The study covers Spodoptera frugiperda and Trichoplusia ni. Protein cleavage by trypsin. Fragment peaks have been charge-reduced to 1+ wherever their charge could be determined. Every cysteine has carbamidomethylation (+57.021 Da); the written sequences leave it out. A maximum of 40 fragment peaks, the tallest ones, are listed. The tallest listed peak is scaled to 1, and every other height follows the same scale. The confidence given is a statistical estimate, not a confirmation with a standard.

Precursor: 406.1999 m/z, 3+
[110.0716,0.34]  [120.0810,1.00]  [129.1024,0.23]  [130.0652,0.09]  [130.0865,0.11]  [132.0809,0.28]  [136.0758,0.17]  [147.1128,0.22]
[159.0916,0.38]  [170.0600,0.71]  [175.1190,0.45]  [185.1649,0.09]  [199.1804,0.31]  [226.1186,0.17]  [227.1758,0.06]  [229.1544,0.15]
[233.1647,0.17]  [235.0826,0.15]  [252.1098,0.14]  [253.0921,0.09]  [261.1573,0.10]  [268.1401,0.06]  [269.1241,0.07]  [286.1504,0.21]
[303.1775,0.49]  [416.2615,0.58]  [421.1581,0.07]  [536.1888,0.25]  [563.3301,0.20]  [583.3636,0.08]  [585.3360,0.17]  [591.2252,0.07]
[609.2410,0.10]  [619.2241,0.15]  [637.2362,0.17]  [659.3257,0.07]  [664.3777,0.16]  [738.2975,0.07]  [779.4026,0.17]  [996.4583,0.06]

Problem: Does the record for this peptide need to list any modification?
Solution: No, none to report.

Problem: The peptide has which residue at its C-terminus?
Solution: R, arginine.

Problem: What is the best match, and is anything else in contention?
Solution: WNHDTFLQR
P(correct): 99%
Alternatives: none close

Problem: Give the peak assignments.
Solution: 120.0810 imm F; 416.2615 y3; 303.1775 y2; 175.1190 y1; 159.0916 imm W; 110.0716 imm H; 536.1888 b4-NH3; 286.1504 y2-NH3; 563.3301 y4; 233.1647 internal-FL-CO; 779.4026 y6; 637.2362 b5-NH3; 664.3777 y5; 252.1098 internal-NH; 261.1573 internal-FL; 253.0921 internal-HD; 421.1581 b3-NH3

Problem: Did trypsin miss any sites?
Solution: No missed cleavages.

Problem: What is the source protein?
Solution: Structural maintenance of chromosomes protein 5 (LOC118279310, A0A9R0EZZ1, Spodoptera frugiperda), residues 1032 to 1040; it is shared, with other genes numbering 1.

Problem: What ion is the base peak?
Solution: The identity of the m/z 120.0810 peak is imm F: the immonium ion of phenylalanine.